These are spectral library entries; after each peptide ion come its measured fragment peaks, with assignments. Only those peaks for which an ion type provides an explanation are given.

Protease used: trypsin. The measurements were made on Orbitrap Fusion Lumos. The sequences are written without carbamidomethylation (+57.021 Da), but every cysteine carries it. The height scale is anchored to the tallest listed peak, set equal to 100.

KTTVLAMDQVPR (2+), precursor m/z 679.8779
101.107  4.52 = a1
173.128  4.29 = int. TV-CO
175.117  3.12 = y1
185.129  5.35 = int. LA
201.123  4.42 = int. TV
212.139  9.32 = b2-H2O
230.149  9.24 = b2
255.145  7.89 = y2-NH3
272.171  15.42 = y2
284.161  6.93 = int. TTV-H2O
302.170  2.16 = int. TTV
313.187  1.87 = b3-H2O
314.205  1.88 = int. TVL
331.196  3.92 = b3
371.239  3.58 = y3
375.133  1.73 = int. MDQ
402.270  8.10 = a4
412.252  3.62 = b4-H2O
430.264  6.19 = b4
482.274  1.67 = y4-NH3
499.297  40.94 = y4
515.357  5.33 = a5
525.336  4.45 = b5-H2O
543.348  5.63 = b5
670.874  4.76 = precursor-H2O^2+
745.363  34.84 = y6
816.401  88.87 = y7
860.449  1.98 = b8
929.485  100.00 = y8
1028.554  34.84 = y9
1087.578  2.15 = b10
1111.585  4.49 = y10-H2O
1129.600  70.56 = y10
1212.647  4.48 = y11-H2O
1230.648  54.35 = y11
1358.747  54.39 = precursor
Estimated confidence: 99%

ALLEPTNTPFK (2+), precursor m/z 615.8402
120.081  2.54 = immonium F
129.102  2.11 = y1-H2O
147.112  3.74 = y1
157.133  27.29 = a2
185.128  29.27 = b2
199.108  1.66 = int. PT
199.180  2.90 = int. LL-CO
215.139  8.26 = int. LE-CO
217.133  1.04 = int. PF-CO
227.175  1.79 = int. LL
243.133  11.61 = int. LE
245.128  2.10 = int. PF
294.180  1.68 = y2
298.212  12.63 = b3
313.151  1.33 = int. PTN
356.217  1.72 = int. LLE
373.222  1.04 = y3-H2O
391.233  19.46 = y3
399.259  1.84 = a4
414.197  5.16 = int. PTNT
427.255  1.73 = b4
492.281  4.27 = y4
588.312  1.18 = y5-H2O
606.324  3.97 = y5
658.316  1.71 = int. PTNTPF
707.372  5.59 = y6
786.409  8.78 = y7-H2O
804.423  100.00 = y7
915.456  10.19 = y8-H2O
933.464  17.83 = y8
1046.548  15.59 = y9
Estimated confidence: 99%

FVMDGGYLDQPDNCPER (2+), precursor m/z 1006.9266
104.052  4.59 = immonium M
120.081  36.43 = immonium F
136.075  12.18 = immonium Y
175.119  14.49 = y1
219.149  58.01 = a2
227.101  2.35 = int. PE
230.076  5.63 = int. DN
247.074  3.40 = int. MD
247.143  24.23 = b2
249.160  2.08 = int. YL-CO
277.154  2.04 = int. YL
278.113  7.37 = int. GGY
304.094  2.37 = int. MDG
346.142  2.88 = int. VMD
361.116  3.87 = int. MDGG
384.188  10.66 = y3-NH3
393.139  10.74 = int. DGGY
401.214  22.80 = y3
532.222  2.23 = b5-H2O
544.221  3.34 = y4-NH3
561.243  14.83 = y4
658.260  6.85 = y5-NH3
675.286  63.04 = y5
752.307  4.20 = b7-H2O
773.278  2.31 = y6-NH3
790.315  8.26 = y6
870.343  9.89 = y7-NH3
887.365  100.00 = y7
933.391  3.13 = y16^2+
980.405  2.04 = b9-H2O
997.416  6.02 = y8-H2O
998.401  30.74 = precursor-NH3^2+
1015.424  57.23 = y8
1130.453  50.20 = y9
1243.537  37.72 = y10
1406.602  13.89 = y11
1463.607  10.82 = y12
1520.652  11.07 = y13
1635.680  6.18 = y14
Estimated confidence: 99%

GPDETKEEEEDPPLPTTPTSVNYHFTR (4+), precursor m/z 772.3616
102.055  3.43 = immonium E
127.087  5.38 = a2
136.075  2.74 = immonium Y
155.081  3.38 = b2
171.113  7.84 = int. PT-CO
175.120  2.99 = y1
181.097  12.70 = int. PT-H2O
183.149  8.90 = int. PL-CO
185.092  4.45 = int. PD-CO
195.113  3.23 = int. PP
199.107  7.92 = int. PT
211.144  4.44 = int. PL
213.087  4.52 = int. PD
241.082  3.00 = int. EE-H2O
259.092  2.71 = int. EE
270.108  6.66 = b3
276.166  3.47 = y2
282.144  20.40 = int. PTT-H2O
300.155  5.69 = int. PTT
308.196  10.45 = int. PPL
342.129  3.39 = int. PDE
399.150  4.34 = b4
423.233  11.22 = y3
482.186  3.60 = b5-H2O
500.196  4.19 = b5
560.294  18.73 = y4
607.345  4.97 = int. PPLPTT
628.294  3.65 = b6
723.357  12.84 = y5
739.329  4.16 = b7-H2O
757.334  6.17 = b7
837.399  28.56 = y6
886.376  7.32 = b8
936.467  10.53 = y7
1015.420  7.58 = b9
1023.499  20.57 = y8
1106.535  2.54 = y9-H2O
1124.547  13.65 = y9
1144.463  9.70 = b10
1221.600  100.00 = y10
1241.476  11.85 = b11-H2O
1259.488  40.62 = b11
1304.637  20.84 = y11-H2O
1322.646  32.67 = y11
1356.539  6.68 = b12
1423.692  7.95 = y12
1453.597  7.84 = b13
1502.730  6.18 = y13-H2O
1520.749  68.95 = y13
1633.837  6.61 = y14
1730.889  3.83 = y15
1810.919  8.96 = y16-NH3
1827.937  66.89 = y16
Estimated confidence: 98%

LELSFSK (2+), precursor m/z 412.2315
120.081  100.00 = immonium F
215.139  2.20 = a2
234.144  1.28 = y2
243.133  1.05 = b2
468.244  1.19 = y4
581.332  1.69 = y5
Estimated confidence: 85%